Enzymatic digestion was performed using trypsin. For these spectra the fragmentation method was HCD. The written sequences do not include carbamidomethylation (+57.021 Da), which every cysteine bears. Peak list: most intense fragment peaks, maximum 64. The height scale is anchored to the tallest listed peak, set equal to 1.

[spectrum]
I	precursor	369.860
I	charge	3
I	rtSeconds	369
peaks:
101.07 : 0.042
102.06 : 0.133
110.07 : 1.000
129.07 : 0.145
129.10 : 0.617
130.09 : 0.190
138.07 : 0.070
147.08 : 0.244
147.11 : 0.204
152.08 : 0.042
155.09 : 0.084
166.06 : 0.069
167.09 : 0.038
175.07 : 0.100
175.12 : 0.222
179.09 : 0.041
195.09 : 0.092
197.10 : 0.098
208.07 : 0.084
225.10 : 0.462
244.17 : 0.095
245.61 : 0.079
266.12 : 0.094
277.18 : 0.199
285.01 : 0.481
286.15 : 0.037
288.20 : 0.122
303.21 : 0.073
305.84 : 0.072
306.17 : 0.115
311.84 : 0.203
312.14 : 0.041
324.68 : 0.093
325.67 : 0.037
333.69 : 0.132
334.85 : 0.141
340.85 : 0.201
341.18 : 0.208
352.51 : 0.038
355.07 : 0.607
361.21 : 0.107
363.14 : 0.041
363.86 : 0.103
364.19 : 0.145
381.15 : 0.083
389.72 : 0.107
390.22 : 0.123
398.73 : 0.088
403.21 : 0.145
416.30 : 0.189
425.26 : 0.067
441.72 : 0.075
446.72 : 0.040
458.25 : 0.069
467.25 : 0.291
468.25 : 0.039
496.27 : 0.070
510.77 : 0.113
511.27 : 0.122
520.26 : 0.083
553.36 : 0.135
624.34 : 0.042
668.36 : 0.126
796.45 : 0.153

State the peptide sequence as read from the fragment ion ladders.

The precursor sits at m/z 369.860 with charge 3+, so the neutral mass is 1106.558 Da.

y series, read from the C-terminus, beginning at water plus a proton (19.018):
y1 147.11: +128.09 = K
y2 303.21: +156.10 = R
y3 416.30: +113.09 = L/I
y4 553.36: +137.06 = H
y6 796.45: +243.09 = a mass that would fit D + Q, or E + N, or G + W
End of the y ladder to MH+: 311.12 = unidentified residues

For the b series, read from the N-terminus and start from a proton (1.007):
b2 175.07: +174.06 = maybe S + S
b3 312.14: +137.07 = H

Partial sequence: {174.06}H{243.09}HLRK. I and L are not distinguished.

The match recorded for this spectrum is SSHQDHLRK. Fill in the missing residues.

SS accounts for the 174.06 gap (calc. 174.064).
QD accounts for the 243.09 gap (calc. 243.086).
Whole peptide: calculated 1106.558 Da, measured 1106.558.

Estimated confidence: very strong
Matched peaks:
ion	m/z
Imm-H	110.07
y1-H2O	129.10
y7 2+	467.25
a2	147.08
y8 3+ M+1	341.18
y1	147.11
y7 3+	311.84
y8 3+	340.85
y4 2+	277.18
y1-NH3	130.09
y3	416.30
y6	796.45
p-NH3 3+	364.19
y4	553.36
y6-NH3 2+	390.22
y8 2+ M+1	511.27
y8 2+	510.77
y6-H2O 2+	389.72
p-H2O 3+	363.86
b2	175.07
y6 2+	398.73
internal HQD	381.15
y2	303.21
y7-H2O 2+	458.25
Imm-Q	101.07
b3	312.14